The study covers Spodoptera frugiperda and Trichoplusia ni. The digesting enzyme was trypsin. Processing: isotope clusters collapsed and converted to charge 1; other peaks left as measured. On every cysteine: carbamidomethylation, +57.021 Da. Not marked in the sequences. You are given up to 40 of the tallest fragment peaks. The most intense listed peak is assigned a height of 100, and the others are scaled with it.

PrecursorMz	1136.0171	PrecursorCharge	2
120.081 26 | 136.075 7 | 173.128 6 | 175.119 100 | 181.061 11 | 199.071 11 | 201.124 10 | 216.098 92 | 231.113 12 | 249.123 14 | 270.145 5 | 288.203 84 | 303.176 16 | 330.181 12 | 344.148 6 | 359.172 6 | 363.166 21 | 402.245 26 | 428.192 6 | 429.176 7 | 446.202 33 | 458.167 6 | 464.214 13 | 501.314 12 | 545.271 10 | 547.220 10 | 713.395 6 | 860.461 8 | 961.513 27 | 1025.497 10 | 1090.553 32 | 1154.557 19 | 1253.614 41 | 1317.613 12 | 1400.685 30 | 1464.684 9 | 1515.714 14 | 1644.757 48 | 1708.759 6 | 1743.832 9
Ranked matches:
  SQFTVEDFYETFM[Oxidation]EVVQR (0.99)
Mods: oxidation on M13
Elemental formula: C102H147N23O34S
Mass error: -0.2 ppm
Explained intensity: 81%
Cleavages seen: 11 of 17
Observed mass: 2270.020 Da
Termini: one end was not made by the enzyme
Annotated peaks: F immonium (120.08), Y immonium (136.08), int TV-28 (173.13), y1 (175.12), b2-17 (199.07), int TV (201.12), b2 (216.10), int FT-18 (231.11), int FT (249.12), y2 (303.18), int VED (344.15), b3 (363.17), y3 (402.25), b4-18 (446.20), b4 (464.21), y4 (501.31), b5-18 (545.27), y6-64 (713.40), y7-64 (860.46), y8-64 (961.51), y9-64 (1090.55), y9 (1154.56), y10-64 (1253.61), y10 (1317.61), y11-64 (1400.69), y11 (1464.68), y12-64 (1515.71), y13-64 (1644.76), y13 (1708.76), y14-64 (1743.83)